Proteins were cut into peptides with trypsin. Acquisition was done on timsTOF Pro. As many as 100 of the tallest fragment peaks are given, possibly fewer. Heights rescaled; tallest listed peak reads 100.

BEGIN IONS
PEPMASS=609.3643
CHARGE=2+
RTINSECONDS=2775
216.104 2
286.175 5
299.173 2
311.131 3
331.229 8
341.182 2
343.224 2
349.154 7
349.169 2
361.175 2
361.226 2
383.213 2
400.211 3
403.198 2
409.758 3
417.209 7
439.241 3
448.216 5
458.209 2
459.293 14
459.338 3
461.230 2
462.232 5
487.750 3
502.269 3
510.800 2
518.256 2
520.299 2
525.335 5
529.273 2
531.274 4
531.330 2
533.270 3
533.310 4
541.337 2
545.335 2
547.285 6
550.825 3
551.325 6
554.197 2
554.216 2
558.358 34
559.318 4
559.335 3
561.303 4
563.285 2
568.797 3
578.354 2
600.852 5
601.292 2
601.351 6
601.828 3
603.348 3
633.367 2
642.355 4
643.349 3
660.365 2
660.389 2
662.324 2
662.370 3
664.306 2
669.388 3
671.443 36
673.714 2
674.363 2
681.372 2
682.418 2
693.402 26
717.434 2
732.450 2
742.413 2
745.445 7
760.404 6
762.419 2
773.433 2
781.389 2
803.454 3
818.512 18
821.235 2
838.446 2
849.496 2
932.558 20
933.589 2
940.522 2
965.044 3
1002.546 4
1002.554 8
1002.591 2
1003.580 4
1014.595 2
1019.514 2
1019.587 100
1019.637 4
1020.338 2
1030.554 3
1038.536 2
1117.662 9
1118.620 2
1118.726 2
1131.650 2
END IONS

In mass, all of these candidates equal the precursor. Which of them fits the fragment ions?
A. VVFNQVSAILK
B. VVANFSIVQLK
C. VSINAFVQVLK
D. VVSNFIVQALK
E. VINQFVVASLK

(D)
The b and y ions that match come to 1 for A, 1 for B, 0 for C, 12 for D and 0 for E.

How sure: 0.99
Peak assignments:
m/z 331.229: y3
m/z 459.293: y4
m/z 558.358: y5
m/z 671.443: y6
m/z 818.512: y7
m/z 409.758: y7(2+)
m/z 932.558: y8
m/z 1019.587: y9
m/z 286.175: b3
m/z 400.211: b4
m/z 547.285: b5
m/z 660.365: b6
m/z 541.337: y5-17
m/z 1002.554: y9-17
m/z 550.825: y10-18(2+)
m/z 551.325: y10-17(2+)
m/z 529.273: b5-18
m/z 642.355: b6-18
m/z 643.349: b6-17
m/z 742.413: b7-17
m/z 940.522: b9-18
m/z 600.852: precursor-17(2+)
m/z 448.216: int VSNF
m/z 462.232: int SNFI
m/z 601.351: precursor-17(2+) 13C